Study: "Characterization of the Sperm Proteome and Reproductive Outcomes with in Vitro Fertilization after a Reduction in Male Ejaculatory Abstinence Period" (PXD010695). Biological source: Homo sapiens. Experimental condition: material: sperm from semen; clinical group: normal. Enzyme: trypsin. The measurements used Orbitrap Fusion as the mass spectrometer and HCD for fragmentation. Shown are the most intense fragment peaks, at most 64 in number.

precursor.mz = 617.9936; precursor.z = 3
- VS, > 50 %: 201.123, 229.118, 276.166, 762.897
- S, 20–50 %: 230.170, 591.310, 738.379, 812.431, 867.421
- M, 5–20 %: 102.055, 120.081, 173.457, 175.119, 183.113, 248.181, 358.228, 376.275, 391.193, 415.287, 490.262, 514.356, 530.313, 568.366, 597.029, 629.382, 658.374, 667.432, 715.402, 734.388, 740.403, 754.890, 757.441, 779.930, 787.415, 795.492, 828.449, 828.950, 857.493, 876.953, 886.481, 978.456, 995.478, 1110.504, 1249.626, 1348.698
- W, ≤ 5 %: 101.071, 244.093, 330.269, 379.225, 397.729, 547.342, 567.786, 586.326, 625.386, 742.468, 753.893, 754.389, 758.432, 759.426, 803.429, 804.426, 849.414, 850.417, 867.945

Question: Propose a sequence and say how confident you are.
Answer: VEVGK[+229.1629]DQEFTVDTR
Estimated confidence: 99%

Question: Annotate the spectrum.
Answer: 276.166: y2 | 229.118: b2 | 762.897: y11++ | 201.123: a2 | 738.379: y6 | 812.431: y12++ | 867.421: y7 | 591.310: y5 | 230.170: whole tag | 629.382: internal-VGK[+229.1629]D | 530.313: internal-GK[+229.1629]D | 876.953: y13++ | 514.356: internal-VGK[+229.1629] | 1110.504: y9 | 175.119: y1 | 415.287: internal-GK[+229.1629] | 995.478: y8 | 490.262: y4 | 391.193: y3 | 978.456: y8-NH3 | 734.388: y10++ | 120.081: imm. F | 658.374: internal-GK[+229.1629]DQ | 857.493: b6 | 754.890: y11-NH3++ isotope | 102.055: imm. E | 742.468: b5 | 754.389: y11-NH3++ | 867.945: y13-H2O++ | 101.071: imm. Q | 850.417: y7-H2O isotope | 803.429: y12-H2O++ | 849.414: y7-H2O | 244.093: internal-DQ | 753.893: y11-H2O++

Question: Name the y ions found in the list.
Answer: y1, y2, y3, y4, y5, y6, y7, y8, y9, y10, y11, y12 and y13.

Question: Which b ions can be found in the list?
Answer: b2, b5 and b6.

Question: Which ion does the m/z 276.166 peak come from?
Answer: m/z 276.166 is labelled y2, which refers to the last 2 residues (TR), charge 1+.

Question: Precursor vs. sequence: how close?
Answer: The mass error is +0.7 ppm, as the calculated m/z is 617.9932.